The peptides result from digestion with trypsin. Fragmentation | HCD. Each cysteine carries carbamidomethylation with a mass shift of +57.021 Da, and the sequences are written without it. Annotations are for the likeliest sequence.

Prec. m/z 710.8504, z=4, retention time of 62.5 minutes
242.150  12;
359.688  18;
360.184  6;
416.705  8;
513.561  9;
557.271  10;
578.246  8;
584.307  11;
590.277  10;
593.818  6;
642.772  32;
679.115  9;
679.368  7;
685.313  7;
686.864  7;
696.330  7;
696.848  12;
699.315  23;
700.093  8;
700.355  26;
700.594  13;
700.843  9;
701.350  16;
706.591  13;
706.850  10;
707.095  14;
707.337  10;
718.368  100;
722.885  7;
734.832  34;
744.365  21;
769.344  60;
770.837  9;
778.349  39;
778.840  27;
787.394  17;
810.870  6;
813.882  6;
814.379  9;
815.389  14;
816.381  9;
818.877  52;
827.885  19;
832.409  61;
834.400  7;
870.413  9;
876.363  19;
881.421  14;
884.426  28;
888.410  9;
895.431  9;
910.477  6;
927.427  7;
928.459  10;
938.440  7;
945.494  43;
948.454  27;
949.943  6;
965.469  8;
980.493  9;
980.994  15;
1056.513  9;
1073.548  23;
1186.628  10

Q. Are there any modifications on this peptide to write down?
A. Yes; carbamylation on the N-terminus.

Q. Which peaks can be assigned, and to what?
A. int(LQ) (242.150) | y6^2 (359.688) | y7^2 (416.705) | b10^2 (578.246) | y10^2 (593.818) | b11^2 (642.772) | y12^2 (686.864) | b12^2 (699.315) | y6-H2O (700.355) | y6-NH3 (701.350) | prec-NH3^4 (706.591) | y6 (718.368) | b13^2 (734.832) | b6 (744.365) | b14-H2O^2 (769.344) | b14^2 (778.349) | y7-NH3 (815.389) | b15-H2O^2 (818.877) | b15^2 (827.885) | y7 (832.409) | b7 (881.421) | b16^2 (884.426) | y24^3 (895.431) | y8-NH3 (928.459) | b8 (938.440) | y8 (945.494) | b17^2 (948.454) | y18^2 (980.493) | y18^2 isotope (980.994) | y9-NH3 (1056.513) | y9 (1073.548) | y10 (1186.628)

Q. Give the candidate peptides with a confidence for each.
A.
1. (+43.01)-IQTRSDHGGCELASVLQLNPCRTGK (prob. 99%)

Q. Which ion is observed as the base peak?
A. m/z 718.368 is assigned as y6, that is, the last 6 residues (PCRTGK), charge 1+.